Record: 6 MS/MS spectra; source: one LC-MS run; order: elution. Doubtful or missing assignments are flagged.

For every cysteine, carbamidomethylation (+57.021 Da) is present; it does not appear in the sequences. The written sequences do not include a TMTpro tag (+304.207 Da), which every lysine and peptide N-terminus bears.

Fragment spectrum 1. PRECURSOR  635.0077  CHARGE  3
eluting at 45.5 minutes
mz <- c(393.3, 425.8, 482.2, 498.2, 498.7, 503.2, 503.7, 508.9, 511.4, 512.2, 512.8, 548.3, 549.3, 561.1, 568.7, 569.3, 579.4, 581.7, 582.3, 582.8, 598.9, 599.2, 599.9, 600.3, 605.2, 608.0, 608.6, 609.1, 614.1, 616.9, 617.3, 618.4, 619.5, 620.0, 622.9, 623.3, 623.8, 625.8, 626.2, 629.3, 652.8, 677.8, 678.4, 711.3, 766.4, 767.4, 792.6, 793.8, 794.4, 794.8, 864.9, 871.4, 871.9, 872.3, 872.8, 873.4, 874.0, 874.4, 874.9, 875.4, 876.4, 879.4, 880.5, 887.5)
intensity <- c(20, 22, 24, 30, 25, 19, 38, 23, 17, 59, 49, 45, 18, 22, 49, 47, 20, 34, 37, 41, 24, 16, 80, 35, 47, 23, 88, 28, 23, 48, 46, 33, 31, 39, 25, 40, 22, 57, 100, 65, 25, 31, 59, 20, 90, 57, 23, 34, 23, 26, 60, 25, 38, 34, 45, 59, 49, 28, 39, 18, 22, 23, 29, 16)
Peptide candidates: {"NEGPPSHLHFHVAR via the M+1 peak": "99%"}
PTMs: only the fixed ones
Protein's organism: Streptomyces formicae
Ions assigned:
766.4 → y6
629.3 → y5
512.2 → b7^2
767.4 → y6+i
568.7 → b8^2
605.2 → b3
548.3 → b2
677.8 → y12^2
482.2 → y4
508.9 → y8^2
879.4 → y7
711.3 → b10^2
549.3 → b2+i

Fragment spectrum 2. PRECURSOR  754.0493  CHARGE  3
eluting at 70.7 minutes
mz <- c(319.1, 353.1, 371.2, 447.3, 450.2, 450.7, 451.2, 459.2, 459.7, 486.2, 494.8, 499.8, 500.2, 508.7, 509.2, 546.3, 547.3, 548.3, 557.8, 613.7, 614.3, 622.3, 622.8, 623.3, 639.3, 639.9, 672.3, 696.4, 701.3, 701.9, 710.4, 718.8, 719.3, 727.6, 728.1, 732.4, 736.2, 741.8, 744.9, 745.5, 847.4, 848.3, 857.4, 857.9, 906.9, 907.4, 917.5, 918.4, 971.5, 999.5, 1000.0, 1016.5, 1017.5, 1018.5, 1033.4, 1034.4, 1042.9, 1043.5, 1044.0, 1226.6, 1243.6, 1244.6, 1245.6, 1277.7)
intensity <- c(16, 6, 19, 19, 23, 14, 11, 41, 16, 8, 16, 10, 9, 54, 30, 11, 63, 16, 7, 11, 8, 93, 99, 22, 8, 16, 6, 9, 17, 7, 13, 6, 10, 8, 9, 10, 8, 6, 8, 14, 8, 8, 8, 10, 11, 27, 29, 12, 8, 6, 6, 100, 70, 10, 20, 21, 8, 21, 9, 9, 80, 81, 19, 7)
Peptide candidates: {"GANPGTDVPIGEDWVQGSR via the M+1 peak": "65%", "GAN(deam)PGTDVPIGEDWVQGSR": "30%"}
Deamidation and a 13C precursor both add about 1 Da.
Protein's organism: Streptomyces formicae
Ions assigned for the first candidate:
1016.5 → b8
622.3 → y11^2
1243.6 → y11
1017.5 → b8+i
547.3 → b3
459.2 → b7^2
917.5 → b7
907.4 → b15^2
1043.5 → b18^2
1033.4 → y9
447.3 → y4
701.3 → b5
319.1 → y3
548.3 → b3+i
918.4 → b7+i
546.3 → y5
857.9 → b14^2
732.4 → y6
1226.6 → b10
847.4 → y7
557.8 → b9^2
1000.0 → b17^2
672.3 → y12^2

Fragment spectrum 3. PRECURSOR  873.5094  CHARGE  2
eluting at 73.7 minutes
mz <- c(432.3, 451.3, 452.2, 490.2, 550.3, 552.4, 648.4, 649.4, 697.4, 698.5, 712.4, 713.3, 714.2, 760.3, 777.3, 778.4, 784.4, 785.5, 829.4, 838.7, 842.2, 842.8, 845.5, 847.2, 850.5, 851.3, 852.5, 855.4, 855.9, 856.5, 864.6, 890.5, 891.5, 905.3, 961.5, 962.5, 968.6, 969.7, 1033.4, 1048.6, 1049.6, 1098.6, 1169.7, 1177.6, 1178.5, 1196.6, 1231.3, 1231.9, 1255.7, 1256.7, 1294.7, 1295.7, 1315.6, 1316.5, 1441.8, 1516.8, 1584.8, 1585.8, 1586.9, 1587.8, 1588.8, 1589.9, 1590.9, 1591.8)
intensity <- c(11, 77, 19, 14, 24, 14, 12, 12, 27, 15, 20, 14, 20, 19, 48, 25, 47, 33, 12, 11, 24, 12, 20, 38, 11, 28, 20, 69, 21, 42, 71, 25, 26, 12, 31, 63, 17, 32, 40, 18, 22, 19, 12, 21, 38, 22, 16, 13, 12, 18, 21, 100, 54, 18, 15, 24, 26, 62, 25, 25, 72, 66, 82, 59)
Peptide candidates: {"GQSAELASFVK via the M+1 peak": "99%"}
PTMs: only the fixed ones
Protein's organism: Streptomyces formicae
Ions assigned:
451.3 → y1
855.4 → y5
777.3 → b5
784.4 → y4
1178.5 → b9-NH3
961.5 → b7
697.4 → y3
778.4 → b5+i
890.5 → b6
550.3 → y2
1294.7 → b10
1177.6 → b9-H2O
452.2 → y1+i
760.3 → b5-NH3
1048.6 → b8
968.6 → y6
698.5 → y3+i
490.2 → b2
1255.7 → y9
648.4 → b4

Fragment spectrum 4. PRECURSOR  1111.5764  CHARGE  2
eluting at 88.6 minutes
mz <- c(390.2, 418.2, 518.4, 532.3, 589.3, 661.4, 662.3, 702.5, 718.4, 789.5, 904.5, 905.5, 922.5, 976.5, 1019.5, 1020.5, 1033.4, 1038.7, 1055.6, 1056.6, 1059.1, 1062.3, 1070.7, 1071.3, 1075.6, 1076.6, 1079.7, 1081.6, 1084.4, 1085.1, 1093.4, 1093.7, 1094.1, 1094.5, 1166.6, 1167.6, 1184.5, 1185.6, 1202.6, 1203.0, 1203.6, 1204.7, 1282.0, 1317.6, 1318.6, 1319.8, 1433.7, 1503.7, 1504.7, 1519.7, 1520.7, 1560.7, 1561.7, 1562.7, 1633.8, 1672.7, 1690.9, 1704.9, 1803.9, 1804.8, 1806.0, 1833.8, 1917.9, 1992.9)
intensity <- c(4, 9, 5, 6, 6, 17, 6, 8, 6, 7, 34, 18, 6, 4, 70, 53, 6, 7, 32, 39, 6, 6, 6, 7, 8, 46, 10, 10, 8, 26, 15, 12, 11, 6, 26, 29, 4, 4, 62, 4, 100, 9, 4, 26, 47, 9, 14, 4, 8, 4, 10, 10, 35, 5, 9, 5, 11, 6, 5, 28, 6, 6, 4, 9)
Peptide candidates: {"LNEGADDFPQQ(deam)LAELTR": "55%", "LNEGADDFPQ(deam)QLAELTR": "30%", "something else": "15%"}
Protein's organism: Streptomyces formicae
Ions assigned for the first candidate:
1203.6 → y10
1019.5 → b7
1020.5 → b7+i
1318.6 → y11
1056.6 → y9
1561.7 → y14
904.5 → b6
1804.8 → y16
1166.6 → b8
905.5 → b6+i
661.4 → b3
1433.7 → y12
1690.9 → y15
1520.7 → b11
418.2 → b1
1204.7 → y10+i
1633.8 → b12
1319.8 → y11+i
1504.7 → y13
702.5 → y6
1038.7 → y9-H2O
789.5 → b5
1833.8 → b14
532.3 → b2
589.3 → y5
718.4 → b4
662.3 → b3+i
1704.9 → b13
1672.7 → y15-H2O
1562.7 → y14+i
518.4 → y4
1185.6 → y10-H2O
1503.7 → b11-NH3
390.2 → a1

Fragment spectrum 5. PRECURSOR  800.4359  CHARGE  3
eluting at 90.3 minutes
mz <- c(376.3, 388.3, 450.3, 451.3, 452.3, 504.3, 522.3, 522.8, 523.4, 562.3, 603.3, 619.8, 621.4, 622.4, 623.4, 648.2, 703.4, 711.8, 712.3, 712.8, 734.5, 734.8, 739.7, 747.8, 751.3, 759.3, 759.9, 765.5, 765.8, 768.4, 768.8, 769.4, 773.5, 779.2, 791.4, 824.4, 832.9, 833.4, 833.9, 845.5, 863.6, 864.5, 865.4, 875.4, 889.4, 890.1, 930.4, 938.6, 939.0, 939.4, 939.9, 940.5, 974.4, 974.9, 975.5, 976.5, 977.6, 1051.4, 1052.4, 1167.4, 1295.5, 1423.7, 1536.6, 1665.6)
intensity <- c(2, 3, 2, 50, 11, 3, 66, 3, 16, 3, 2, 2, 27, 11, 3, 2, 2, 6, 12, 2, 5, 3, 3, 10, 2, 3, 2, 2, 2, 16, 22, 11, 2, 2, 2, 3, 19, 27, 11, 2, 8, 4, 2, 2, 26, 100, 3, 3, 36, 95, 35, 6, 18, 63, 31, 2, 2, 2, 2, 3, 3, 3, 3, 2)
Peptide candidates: {"AWSTDWDQQIEIVAK via the M+1 peak": "75%", "AWSTDWDQ(deam)QIEIVAK": "20%"}
Deamidation and a 13C precursor both add about 1 Da.
Protein's organism: Streptomyces formicae
Ions assigned for the first candidate:
939.4 → b13^2
522.3 → y2
974.9 → b14^2
451.3 → y1
621.4 → y3
833.4 → b11^2
889.4 → b12^2
768.8 → b10^2
712.3 → b9^2
452.3 → y1+i
622.4 → y3+i
863.6 → y5
734.5 → y4
864.5 → y5+i
562.3 → b2
504.3 → y2-H2O
1051.4 → b6
376.3 → b1

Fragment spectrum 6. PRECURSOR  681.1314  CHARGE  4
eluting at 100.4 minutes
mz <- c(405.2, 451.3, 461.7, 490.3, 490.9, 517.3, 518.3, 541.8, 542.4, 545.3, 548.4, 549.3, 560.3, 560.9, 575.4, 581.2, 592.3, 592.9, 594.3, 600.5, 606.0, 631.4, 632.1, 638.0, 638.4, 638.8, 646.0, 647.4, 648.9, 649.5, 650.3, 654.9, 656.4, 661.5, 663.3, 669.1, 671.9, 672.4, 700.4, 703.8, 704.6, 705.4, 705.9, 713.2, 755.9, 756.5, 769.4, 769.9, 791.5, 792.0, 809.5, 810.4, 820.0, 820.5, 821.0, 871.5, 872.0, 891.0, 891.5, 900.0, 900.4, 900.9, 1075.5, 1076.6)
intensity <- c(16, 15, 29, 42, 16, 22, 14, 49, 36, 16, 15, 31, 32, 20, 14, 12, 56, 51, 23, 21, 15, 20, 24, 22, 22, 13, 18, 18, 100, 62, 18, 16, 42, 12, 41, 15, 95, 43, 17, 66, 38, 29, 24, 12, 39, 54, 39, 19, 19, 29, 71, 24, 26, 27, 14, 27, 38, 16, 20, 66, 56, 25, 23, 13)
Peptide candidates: {"VLYELGCATLLTSPATTISHLR via the M+1 peak": "90%"}
PTMs: only the fixed ones
Protein's organism: Streptomyces formicae
Ions assigned:
648.9 → y12^2
809.5 → b4
900.0 → y17^2
592.3 → y11^2
541.8 → y10^2
769.4 → b11^2
755.9 → y14^2
872.0 → y16^2
820.0 → b12^2
705.9 → y13^2
810.4 → b4+i
517.3 → b2
791.5 → y15^2 or b4-H2O

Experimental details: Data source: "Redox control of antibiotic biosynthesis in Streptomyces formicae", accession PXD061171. The sample derives from Streptomyces formicae. Experimental condition: material: whole-cell biomass; medium: SFM agar; time: 5 days growth. For digestion, trypsin was used. Instrument: Orbitrap Eclipse, CID. Fragment tolerance: 0.5 m/z.